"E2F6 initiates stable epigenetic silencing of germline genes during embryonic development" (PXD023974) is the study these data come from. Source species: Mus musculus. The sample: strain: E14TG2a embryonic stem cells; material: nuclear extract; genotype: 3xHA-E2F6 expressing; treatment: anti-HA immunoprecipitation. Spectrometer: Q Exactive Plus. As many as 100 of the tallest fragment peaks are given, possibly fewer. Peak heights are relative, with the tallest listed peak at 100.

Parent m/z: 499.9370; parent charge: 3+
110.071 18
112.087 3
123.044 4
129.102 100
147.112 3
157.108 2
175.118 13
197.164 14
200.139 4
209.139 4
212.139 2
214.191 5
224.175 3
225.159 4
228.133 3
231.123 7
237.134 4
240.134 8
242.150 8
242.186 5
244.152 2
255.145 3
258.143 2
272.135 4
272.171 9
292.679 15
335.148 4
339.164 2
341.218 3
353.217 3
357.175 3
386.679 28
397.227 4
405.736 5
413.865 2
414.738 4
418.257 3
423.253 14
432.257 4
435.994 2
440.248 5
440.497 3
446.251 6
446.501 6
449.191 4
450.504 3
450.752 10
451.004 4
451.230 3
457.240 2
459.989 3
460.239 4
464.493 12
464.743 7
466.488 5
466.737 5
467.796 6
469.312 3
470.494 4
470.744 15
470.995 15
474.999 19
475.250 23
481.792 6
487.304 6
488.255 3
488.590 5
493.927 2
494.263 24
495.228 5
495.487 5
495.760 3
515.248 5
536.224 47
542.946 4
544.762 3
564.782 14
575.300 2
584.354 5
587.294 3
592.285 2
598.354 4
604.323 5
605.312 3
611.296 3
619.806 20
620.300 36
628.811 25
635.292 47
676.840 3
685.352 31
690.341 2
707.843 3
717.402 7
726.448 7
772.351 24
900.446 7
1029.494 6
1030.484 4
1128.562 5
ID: KIQVEKHVSNC[Carbamidomethyl]R
Estimated probability: 99%
PTMs: carbamidomethylation on C11 | Chemical formula: C62H108N22O19S | Monoisotopic mass: 1496.7882 Da | Precursor error: +0.7 ppm | Intensity explained: 54% | Bonds covered: 11 of 11 | Measured neutral mass: 1496.789 Da
Identified fragments: {"imm H": 110.07, "imm R-17": 112.09, "y1-18": 157.11, "y1": 175.12, "int(QV-28)": 200.14, "int(HV-28)": 209.14, "a2": 214.19, "b2-18": 224.18, "b2-17": 225.16, "int(QV)": 228.13, "int(HV)": 237.13, "int(EK-18)": 240.13, "int(IQ)": 242.15, "b2": 242.19, "int(EK)": 258.14, "y2": 335.15, "int(QVE-18)": 339.16, "int(IQV)": 341.22, "b3-17": 353.22, "int(QVE)": 357.18, "y6^2": 386.68, "b7-18^2": 423.25, "b7^2": 432.26, "y3": 449.19, "y11^3": 457.24, "b4": 469.31, "b8^2": 481.79, "precursor-17^3": 494.26, "y8^2": 515.25, "y4": 536.22, "y9^2": 564.78, "b5": 598.35, "y10-18^2": 619.81, "y10-17^2": 620.30, "y10^2": 628.81, "y5": 635.29, "y11-17^2": 676.84, "y11^2": 685.35, "b6": 726.45, "y6": 772.35, "y7": 900.45, "y8": 1029.49, "y8+i": 1030.48, "y9": 1128.56}